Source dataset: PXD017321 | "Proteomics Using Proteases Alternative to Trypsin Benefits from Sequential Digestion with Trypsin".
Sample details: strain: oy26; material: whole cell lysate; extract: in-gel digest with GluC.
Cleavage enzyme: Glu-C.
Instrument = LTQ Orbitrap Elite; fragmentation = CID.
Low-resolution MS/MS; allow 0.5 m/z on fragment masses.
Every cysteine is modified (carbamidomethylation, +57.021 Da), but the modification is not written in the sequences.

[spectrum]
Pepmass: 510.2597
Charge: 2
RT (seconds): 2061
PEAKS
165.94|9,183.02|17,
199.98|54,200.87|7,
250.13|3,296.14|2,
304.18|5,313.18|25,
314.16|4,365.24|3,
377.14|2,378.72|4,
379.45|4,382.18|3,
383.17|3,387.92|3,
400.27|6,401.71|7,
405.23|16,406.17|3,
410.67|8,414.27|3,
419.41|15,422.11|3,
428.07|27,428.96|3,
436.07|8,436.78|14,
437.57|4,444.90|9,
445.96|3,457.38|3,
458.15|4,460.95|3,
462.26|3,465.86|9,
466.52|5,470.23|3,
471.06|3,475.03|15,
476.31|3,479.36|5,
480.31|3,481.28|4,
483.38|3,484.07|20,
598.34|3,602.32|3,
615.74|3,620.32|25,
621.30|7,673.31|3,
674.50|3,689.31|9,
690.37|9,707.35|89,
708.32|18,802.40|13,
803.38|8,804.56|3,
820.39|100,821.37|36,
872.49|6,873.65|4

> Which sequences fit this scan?
AQLSNTTRE
Reliability: secure, 99%
Also possible: n/a

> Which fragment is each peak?
y7 at 820.39, y6 at 707.35, b2 at 199.98, y7 isotope at 821.37, y5 at 620.32, b3 at 313.18, y6 isotope at 708.32, b2-17 at 183.02, y3 at 405.23, y8(2+) at 475.03, b8(2+) at 436.78, y7-18 at 802.40, y8-18(2+) at 465.86, y6-17 at 690.37, y6-18 at 689.31, y7(2+) at 410.67, y5 isotope at 621.30, b8 at 872.49, b4 at 400.27, y2 at 304.18, b8 isotope at 873.65, y3 isotope at 406.17, b4-18 at 382.18, y5-18 at 602.32, b6-17 at 598.34, b3-17 at 296.14

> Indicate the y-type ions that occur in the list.
y2, y3, y5, y6, y7 and y8.

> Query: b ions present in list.
b2, b3, b4 and b8.